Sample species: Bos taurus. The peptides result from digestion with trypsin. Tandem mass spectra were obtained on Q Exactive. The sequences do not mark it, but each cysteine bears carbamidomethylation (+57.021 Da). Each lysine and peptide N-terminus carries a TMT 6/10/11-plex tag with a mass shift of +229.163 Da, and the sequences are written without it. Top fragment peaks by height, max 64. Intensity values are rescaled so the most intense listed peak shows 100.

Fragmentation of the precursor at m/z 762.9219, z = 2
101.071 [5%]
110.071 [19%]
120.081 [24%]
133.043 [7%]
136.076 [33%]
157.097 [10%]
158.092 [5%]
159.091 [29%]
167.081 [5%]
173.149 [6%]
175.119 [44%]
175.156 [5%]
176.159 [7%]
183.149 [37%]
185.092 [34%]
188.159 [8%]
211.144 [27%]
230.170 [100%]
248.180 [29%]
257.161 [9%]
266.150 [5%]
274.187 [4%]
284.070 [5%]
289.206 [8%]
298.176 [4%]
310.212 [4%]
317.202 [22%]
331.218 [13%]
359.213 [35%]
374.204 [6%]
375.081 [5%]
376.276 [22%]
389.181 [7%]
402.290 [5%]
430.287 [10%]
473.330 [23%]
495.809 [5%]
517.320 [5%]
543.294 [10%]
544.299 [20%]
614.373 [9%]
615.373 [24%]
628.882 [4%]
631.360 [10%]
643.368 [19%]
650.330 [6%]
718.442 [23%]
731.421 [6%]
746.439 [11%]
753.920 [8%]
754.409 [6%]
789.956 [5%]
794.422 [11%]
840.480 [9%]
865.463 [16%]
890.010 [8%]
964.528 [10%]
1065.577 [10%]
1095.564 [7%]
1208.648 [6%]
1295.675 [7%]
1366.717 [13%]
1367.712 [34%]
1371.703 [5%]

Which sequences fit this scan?
#1 SLNSYAVTWVR: confident, 98%

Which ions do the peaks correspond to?
136.076 immonium Y, 158.092 y_1-NH3, 159.091 immonium W, 175.119 y_1, 230.170 tag ion, 257.161 y_2-NH3, 274.187 y_2, 289.206 a_1, 317.202 b_1, 402.290 a_2, 430.287 b_2, 631.360 b_4, 731.421 y_6, 753.920 precursor-H2O++, 754.409 precursor-NH3++, 794.422 b_5, 865.463 b_6, 964.528 b_7, 1065.577 b_8, 1095.564 y_9, 1208.648 y_10

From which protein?
Ig heavy chain variable region (A0A6B9SBI8), residues 28 to 38.

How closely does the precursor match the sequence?
The computed m/z is 762.9222; the error is therefore -0.4 ppm.

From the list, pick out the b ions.
b1, b2, b4, b5, b6, b7 and b8.

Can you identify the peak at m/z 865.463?
The ion b_6 gives the peak at m/z 865.463; it corresponds to the first 6 residues (SLNSYA), charge 1+.